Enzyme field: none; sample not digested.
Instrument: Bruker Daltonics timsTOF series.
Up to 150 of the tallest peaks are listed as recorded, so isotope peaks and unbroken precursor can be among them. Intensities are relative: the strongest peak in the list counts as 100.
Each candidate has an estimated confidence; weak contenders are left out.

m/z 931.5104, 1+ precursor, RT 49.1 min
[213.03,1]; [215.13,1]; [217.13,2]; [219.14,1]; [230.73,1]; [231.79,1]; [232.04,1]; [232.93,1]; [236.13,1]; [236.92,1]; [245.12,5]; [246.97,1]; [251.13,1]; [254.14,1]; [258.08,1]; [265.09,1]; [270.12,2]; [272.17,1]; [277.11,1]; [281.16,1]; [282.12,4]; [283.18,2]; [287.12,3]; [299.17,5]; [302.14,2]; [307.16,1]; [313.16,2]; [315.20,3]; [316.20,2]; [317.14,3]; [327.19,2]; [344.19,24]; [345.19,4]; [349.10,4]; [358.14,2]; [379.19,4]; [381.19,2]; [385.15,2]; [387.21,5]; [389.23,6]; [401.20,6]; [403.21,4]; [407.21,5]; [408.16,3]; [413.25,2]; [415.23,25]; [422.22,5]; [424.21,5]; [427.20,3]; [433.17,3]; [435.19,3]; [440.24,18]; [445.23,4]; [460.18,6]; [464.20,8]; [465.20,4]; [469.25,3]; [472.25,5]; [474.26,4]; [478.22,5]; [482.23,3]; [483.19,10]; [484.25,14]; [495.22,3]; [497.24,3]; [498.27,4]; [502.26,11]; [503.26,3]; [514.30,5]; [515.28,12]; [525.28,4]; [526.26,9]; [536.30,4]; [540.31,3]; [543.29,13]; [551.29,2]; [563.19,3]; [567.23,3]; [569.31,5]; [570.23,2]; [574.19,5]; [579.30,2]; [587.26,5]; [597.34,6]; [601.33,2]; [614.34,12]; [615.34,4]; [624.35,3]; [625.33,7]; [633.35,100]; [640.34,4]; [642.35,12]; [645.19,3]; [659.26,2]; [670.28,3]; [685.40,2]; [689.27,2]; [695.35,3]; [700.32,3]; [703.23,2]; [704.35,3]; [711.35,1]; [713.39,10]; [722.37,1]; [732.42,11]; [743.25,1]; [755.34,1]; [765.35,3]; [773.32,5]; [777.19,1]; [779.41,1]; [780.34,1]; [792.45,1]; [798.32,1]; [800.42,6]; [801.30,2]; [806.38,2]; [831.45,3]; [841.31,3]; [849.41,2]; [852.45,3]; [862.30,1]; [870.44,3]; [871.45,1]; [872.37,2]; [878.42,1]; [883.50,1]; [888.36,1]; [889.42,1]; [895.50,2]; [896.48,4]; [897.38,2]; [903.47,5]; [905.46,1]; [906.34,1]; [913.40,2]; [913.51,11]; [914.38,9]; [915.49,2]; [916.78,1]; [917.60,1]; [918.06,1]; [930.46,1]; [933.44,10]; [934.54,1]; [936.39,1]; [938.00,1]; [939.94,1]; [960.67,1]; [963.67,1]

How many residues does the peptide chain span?
The peptide is 9 residues long.

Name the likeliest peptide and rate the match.
QAVPFVASL - secure, 99%

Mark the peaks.
b3 299.17; VPF internal 344.19; b4-NH3 379.19; y4 389.23; AVPF internal 415.23; PFVAS internal 502.26; PFVAS internal+i 503.26; b5-H2O 525.28; b5-NH3 526.26; y5 536.30; b5 543.29; b6-H2O 624.35; b6-NH3 625.33; y6 633.35; b6 642.35; a7 685.40; b7 713.39; y7 732.42; b8 800.42; parent-H2O 913.51

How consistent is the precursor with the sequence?
That is an error of -15.4 ppm, since the calculated m/z is 931.5247.

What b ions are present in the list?
b3, b5, b6, b7 and b8.